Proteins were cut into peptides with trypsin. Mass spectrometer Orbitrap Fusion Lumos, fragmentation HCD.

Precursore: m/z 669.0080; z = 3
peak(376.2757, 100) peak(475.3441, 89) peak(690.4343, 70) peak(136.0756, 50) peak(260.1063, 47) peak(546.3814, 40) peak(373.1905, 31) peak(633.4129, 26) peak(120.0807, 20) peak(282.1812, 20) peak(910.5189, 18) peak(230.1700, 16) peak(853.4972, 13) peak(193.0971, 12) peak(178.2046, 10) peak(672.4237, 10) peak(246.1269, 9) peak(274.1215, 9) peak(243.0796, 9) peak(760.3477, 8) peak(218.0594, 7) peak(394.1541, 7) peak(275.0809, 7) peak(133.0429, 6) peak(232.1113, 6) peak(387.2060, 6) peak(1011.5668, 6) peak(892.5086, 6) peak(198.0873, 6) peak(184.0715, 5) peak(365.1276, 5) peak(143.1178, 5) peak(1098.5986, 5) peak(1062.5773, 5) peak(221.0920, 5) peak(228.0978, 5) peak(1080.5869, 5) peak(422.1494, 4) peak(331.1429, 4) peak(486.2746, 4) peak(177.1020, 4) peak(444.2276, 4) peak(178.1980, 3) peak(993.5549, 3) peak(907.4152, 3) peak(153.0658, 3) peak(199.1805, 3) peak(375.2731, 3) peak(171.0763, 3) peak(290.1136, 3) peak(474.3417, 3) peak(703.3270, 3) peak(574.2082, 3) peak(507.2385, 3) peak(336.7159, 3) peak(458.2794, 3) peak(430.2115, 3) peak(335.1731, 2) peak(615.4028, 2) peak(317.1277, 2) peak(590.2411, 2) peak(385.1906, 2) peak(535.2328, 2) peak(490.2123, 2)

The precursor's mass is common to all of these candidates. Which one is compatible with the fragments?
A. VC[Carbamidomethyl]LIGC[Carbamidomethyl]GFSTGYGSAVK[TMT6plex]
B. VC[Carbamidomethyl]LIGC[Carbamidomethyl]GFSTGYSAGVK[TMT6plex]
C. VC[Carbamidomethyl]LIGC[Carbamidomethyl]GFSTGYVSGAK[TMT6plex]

Candidate A: VC[Carbamidomethyl]LIGC[Carbamidomethyl]GFSTGYGSAVK[TMT6plex]. b and y ions with a match: 15 for A, 13 for B and 12 for C.

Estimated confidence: firm, 99%
Fragment ions:
* 376.2757 = y1
* 475.3441 = y2
* 546.3814 = y3
* 633.4129 = y4
* 690.4343 = y5
* 853.4972 = y6
* 910.5189 = y7
* 1011.5668 = y8
* 1098.5986 = y9
* 260.1063 = b2
* 373.1905 = b3
* 486.2746 = b4
* 703.3270 = b6
* 760.3477 = b7
* 907.4152 = b8
* 615.4028 = y4-18
* 672.4237 = y5-18
* 336.7159 = y5-18^2+
* 892.5086 = y7-18
* 993.5549 = y8-18
* 1080.5869 = y9-18
* 232.1113 = a2
* 458.2794 = a4
* 193.0971 = int. GY-28
* 218.0594 = int. GC[Carbamidomethyl]
* 221.0920 = int. GY
* 246.1269 = int. C[Carbamidomethyl]L-28
* 274.1215 = int. C[Carbamidomethyl]L
* 275.0809 = int. GC[Carbamidomethyl]G
* 331.1429 = int. IGC[Carbamidomethyl]
* 365.1276 = int. C[Carbamidomethyl]GF
* 387.2060 = int. C[Carbamidomethyl]LI
* 422.1494 = int. GC[Carbamidomethyl]GF
* 444.2276 = int. C[Carbamidomethyl]LIG
* 120.0807 = imm F
* 133.0429 = imm C(cam)
* 136.0756 = imm Y
* 230.1700 = whole tag